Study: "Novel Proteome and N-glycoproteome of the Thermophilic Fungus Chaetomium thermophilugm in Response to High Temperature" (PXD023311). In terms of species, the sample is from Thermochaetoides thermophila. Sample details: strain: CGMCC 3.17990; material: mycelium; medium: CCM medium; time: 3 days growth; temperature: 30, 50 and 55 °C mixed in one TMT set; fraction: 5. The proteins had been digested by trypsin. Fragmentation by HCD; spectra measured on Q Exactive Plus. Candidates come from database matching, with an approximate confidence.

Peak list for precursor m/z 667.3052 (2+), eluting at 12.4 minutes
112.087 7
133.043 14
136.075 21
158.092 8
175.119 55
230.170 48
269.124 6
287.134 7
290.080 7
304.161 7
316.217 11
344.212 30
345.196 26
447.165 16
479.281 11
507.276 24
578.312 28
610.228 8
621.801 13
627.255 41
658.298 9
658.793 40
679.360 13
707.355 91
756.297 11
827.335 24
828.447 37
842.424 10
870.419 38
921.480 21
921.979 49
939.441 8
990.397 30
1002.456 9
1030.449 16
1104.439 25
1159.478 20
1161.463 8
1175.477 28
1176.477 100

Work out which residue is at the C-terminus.
Arginine [R].

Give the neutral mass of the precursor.
1332.596 Da, obtained as 2 × (m/z − 1.00728).

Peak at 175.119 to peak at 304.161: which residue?
The gap is 129.042, which matches glutamate (E), residue mass 129.043.

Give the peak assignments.
707.36 b(4), 175.12 y(1), 230.17 whole tag, 627.26 y(4), 658.79 precursor-NH3++, 870.42 b(5), 344.21 b(1), 990.40 y(7), 578.31 b(3), 827.34 y(6), 507.28 b(2), 136.08 Y immonium, 447.17 y(3)-NH3, 1030.45 b(6), 133.04 C(cam) immonium, 679.36 a(4), 479.28 a(2), 316.22 a(1), 756.30 y(5), 842.42 a(5), 658.30 precursor-H2O++, 1002.46 a(6), 158.09 y(1)-NH3, 610.23 y(4)-NH3, 287.13 y(2)-NH3, 304.16 y(2), 112.09 R-NH3 immonium, 290.08 int. C(cam)E

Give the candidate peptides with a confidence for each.
(tmt)-NYAEYC(cam)ER
Est. probability: 0.99
Close rivals: nothing close

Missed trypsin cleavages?
Zero.

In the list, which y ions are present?
y1, y2, y4, y5, y6 and y7.

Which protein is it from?
Uracil catabolism protein (CTHT_0027580, G0S764, Chaetomium thermophilum), residues 451 to 458.

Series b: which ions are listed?
b1, b2, b3, b4, b5 and b6.